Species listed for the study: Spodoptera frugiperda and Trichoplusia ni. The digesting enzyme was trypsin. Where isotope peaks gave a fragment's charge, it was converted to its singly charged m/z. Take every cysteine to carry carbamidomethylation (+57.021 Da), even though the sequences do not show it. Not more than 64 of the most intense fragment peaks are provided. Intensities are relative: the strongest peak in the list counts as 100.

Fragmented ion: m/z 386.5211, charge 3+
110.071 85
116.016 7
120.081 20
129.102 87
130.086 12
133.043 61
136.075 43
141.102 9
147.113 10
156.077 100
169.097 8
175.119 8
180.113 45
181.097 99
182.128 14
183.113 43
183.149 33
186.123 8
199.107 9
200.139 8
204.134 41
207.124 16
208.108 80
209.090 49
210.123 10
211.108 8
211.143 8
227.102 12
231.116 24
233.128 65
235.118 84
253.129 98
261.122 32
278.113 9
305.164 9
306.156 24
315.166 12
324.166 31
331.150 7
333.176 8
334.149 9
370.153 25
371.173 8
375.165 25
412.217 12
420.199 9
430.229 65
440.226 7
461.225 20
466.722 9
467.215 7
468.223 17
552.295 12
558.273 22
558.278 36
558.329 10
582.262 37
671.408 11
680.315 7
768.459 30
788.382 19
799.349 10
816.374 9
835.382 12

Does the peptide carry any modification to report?
No modifications to list.

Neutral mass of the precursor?
The neutral mass is 1156.541 Da, from (m/z − 1.00728) × 3.

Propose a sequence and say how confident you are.
QPPYNPHAPH
P(correct): 99%
Next best: n/a

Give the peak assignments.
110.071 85 imm H
116.016 7 unknown
120.081 20 unknown
129.102 87 unknown
130.086 12 unknown
133.043 61 unknown
136.075 43 imm Y
141.102 9 unknown
147.113 10 unknown
156.077 100 y1
169.097 8 unknown
175.119 8 unknown
180.113 45 unknown
181.097 99 unknown
182.128 14 unknown
183.113 43 unknown
183.149 33 unknown
186.123 8 unknown
199.107 9 unknown
200.139 8 unknown
204.134 41 unknown
207.124 16 unknown
208.108 80 b2-H2O
209.090 49 b2-NH3
210.123 10 unknown
211.108 8 unknown
211.143 8 unknown
227.102 12 unknown
231.116 24 y4++
233.128 65 unknown
235.118 84 y2-H2O
253.129 98 y2
261.122 32 unknown
278.113 9 unknown
305.164 9 b3-H2O
306.156 24 y3-H2O
315.166 12 unknown
324.166 31 y3
331.150 7 unknown
333.176 8 unknown
334.149 9 unknown
370.153 25 unknown
371.173 8 unknown
375.165 25 internal PYN
412.217 12 unknown
420.199 9 internal NPHA
430.229 65 unknown
440.226 7 unknown
461.225 20 y4
466.722 9 y8++
467.215 7 unknown
468.223 17 b4-H2O
552.295 12 unknown
558.273 22 unknown
558.278 36 y5
558.329 10 unknown
582.262 37 b5-H2O
671.408 11 unknown
680.315 7 internal PYNPHA
768.459 30 unknown
788.382 19 unknown
799.349 10 unknown
816.374 9 b7-H2O
835.382 12 y7

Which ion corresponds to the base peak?
At m/z 156.077 the ion is y1, which denotes the last residue (H), charge 1+.